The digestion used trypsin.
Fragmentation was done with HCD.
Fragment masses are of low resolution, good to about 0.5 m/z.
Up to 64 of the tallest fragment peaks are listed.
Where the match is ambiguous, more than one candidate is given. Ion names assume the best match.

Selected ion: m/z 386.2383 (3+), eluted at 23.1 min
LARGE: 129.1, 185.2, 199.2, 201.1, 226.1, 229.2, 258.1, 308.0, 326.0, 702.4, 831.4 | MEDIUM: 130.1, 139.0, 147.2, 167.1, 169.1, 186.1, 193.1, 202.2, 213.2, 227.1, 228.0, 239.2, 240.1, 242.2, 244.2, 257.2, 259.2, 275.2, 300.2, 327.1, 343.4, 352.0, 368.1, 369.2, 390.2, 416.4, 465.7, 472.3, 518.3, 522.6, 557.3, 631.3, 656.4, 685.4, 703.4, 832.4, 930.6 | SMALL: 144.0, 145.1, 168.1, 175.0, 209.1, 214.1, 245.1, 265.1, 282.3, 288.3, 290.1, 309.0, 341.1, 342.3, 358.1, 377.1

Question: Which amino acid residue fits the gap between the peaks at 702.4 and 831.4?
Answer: Difference 129.0, in line with glutamate (E) (residue mass 129.0).

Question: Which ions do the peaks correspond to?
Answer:
129.1	y1-H2O
147.2	y1
199.2	a2
209.1	b2-H2O
258.1	y2-NH3
275.2	y2
352.0	y6^2+
390.2	y3
416.4	y7^2+
465.7	y8^2+
518.3	y4
522.6	y9^2+
631.3	y5
685.4	y6-NH3
702.4	y6
703.4	y6 M+1
831.4	y7
832.4	y7 M+1
930.6	y8

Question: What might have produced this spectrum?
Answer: IIVEALKDQK [99%]

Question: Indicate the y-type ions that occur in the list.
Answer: y1, y2, y3, y4, y5, y6, y7, y8 and y9.

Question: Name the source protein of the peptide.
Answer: Fibronectin (FN1, A0A8D1VDG8), residues 2262 to 2271 (other genes whose proteins hold it: 11).

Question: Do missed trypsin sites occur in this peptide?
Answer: The peptide has 1, after K7.

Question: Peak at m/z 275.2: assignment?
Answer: The peak at m/z 275.2 is y2: the last 2 residues (QK), charge 1+.